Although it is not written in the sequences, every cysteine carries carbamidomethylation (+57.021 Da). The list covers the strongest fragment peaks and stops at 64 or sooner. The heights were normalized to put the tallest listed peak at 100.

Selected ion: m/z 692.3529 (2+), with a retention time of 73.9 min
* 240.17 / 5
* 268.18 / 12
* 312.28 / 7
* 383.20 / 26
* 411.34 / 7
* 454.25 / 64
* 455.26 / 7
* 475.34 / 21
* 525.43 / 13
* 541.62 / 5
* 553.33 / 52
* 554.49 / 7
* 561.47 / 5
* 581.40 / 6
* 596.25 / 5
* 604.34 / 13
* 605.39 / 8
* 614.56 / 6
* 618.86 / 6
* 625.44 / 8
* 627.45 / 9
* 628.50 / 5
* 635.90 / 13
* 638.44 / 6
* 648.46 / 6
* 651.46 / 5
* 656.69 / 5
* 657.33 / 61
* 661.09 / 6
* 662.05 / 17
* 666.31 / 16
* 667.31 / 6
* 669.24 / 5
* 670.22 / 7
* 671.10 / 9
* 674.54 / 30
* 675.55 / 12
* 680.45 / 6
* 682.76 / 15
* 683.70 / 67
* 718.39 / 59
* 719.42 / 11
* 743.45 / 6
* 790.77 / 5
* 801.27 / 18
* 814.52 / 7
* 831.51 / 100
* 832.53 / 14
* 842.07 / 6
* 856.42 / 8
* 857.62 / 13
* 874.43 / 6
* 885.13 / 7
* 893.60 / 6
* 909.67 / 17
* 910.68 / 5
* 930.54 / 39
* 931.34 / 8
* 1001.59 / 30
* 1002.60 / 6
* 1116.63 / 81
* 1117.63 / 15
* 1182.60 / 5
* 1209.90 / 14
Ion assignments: a_2 240.17, b_2 268.18, y_2 312.28, b_3 383.20, b_4 454.25, b_4 isotope 455.26, y_3 475.34, b_5 553.33, b_5 isotope 554.49, y_4 604.34, a_6 638.44, b_6-H2O 648.46, b_6 666.31, b_6 isotope 667.31, p-H2O²⁺ 683.70, y_5 718.39, y_5 isotope 719.42, y_6-NH3 814.52, y_6 831.51, y_6 isotope 832.53, b_8 909.67, b_8 isotope 910.68, y_7 930.54, y_7 isotope 931.34, y_8 1001.59, y_8 isotope 1002.60, y_9 1116.63, y_9 isotope 1117.63
First choice: [Delta:H(2)C(2)]-IQDAVLNEYHR
Confidence: 0.80
Neutral mass: 1382.691 Da

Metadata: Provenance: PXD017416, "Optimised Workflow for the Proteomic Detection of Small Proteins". organism=Bacillus subtilis subsp. subtilis str. 168. Sample details: strain: 168 trp+; material: cells; extract: trypsin digest; method: LTQ Orbitrap Elite, CID. For digestion, trypsin was used. These are CID spectra. Fragment tolerance: 0.5 m/z.